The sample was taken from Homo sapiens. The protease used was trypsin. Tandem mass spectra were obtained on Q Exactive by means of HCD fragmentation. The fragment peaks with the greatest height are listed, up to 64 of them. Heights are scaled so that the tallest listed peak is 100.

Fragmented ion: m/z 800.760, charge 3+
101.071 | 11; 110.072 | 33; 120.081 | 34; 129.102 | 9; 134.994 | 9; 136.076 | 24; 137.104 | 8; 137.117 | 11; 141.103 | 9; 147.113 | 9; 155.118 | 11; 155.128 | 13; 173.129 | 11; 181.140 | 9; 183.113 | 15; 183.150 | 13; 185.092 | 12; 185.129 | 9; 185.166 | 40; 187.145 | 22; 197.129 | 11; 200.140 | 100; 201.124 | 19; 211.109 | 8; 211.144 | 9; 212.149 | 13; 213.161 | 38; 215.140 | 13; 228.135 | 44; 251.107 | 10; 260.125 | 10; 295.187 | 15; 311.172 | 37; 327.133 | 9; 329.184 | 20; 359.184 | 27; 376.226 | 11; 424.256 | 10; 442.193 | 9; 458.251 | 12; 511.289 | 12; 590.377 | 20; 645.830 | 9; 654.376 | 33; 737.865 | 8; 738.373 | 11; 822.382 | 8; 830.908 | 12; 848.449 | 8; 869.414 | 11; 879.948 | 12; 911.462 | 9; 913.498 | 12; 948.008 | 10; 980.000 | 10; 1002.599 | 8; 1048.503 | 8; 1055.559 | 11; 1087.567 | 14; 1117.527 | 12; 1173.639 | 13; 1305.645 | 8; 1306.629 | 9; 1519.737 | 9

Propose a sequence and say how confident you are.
{"NITLSLVANPSHLEAADPVVM(+15.99)GK(+8.01)": 0.90}

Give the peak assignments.
y1 = 155.128; y2 = 212.149; y3 = 359.184; y4 = 458.251; y6 = 654.376; y9 = 911.462; y12^2 = 645.830; y14^2 = 737.865; y17^2 = 879.948; y19^2 = 980.000; b2 = 228.135; b3 = 329.184; y1-H2O = 137.117; y3-CH4SO = 295.187; y6-CH4SO = 590.377; y19-CH4SO^2 = 948.008; b2-NH3 = 211.109; b3-H2O = 311.172; b4-H2O = 424.256; b5-H2O = 511.289; a2 = 200.140; internal LS-CO = 173.129; internal LS-H2O = 183.113; internal PS = 185.092; internal LV-CO = 185.166; internal IT-CO = 187.145; internal PV = 197.129; internal LS = 201.124; internal LV = 213.161; internal IT = 215.140; imm H = 110.072; y14^2 isotope = 738.373

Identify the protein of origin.
2-oxoglutarate dehydrogenase complex component E1 (OGDH, Q02218), residues 365 to 387.

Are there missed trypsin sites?
No, none.

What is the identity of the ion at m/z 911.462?
The peak at m/z 911.462 comes from y9, that is, the last 9 residues (AADPVVMGK), charge 1+.

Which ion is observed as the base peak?
m/z 200.140 is labelled a2, which refers to the first 2 residues (NI), charge 1+, minus CO.